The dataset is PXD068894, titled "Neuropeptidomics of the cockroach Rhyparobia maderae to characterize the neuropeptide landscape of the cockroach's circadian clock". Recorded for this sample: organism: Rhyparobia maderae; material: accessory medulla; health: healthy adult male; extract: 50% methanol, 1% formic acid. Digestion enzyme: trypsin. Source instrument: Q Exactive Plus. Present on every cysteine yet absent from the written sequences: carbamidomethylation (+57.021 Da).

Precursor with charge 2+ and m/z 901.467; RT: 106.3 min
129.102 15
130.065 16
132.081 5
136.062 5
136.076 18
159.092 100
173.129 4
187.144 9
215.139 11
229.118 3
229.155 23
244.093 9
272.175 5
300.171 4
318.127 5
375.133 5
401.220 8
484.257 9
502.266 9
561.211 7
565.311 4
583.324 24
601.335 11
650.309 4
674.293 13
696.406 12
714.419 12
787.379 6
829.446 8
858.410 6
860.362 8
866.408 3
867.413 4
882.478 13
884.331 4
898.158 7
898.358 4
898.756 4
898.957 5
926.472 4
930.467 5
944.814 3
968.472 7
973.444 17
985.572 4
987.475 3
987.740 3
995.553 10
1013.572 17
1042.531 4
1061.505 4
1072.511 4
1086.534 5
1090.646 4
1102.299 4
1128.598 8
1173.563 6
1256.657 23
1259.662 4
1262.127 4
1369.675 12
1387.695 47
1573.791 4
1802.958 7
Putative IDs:
1. TLWTVLDAIDQMWLP (99%)
Chemical formula: C85H128N18O23S | Calculated monoisotopic mass: 1800.9120 Da | Matched intensity: 65% | Measured neutral mass: 1800.919 Da
Fragment assignments:
* 229.155 = y2 +LP
* 215.139 = b2 +TL
* 401.220 = b3 +W
* 502.266 = b4 +T
* 601.335 = b5 +V
* 714.419 = b6 +L
* 829.446 = b7 +D
* 1013.572 = b9 +AI
* 1128.598 = b10 +D
* 1256.657 = b11 +Q
* 1387.695 = b12 +M
* 484.257 = b4-H2O
* 583.324 = b5-H2O
* 696.406 = b6-H2O
* 882.478 = b8-H2O
* 995.553 = b9-H2O
* 1369.675 = b12-H2O
* 187.144 = a2
* 985.572 = a9
* 229.118 = LD internal
* 244.093 = DQ internal
* 272.175 = LW-CO internal
* 300.171 = LW internal
* 318.127 = MW internal
* 375.133 = DQM internal
* 561.211 = DQMW internal
* 159.092 = imm W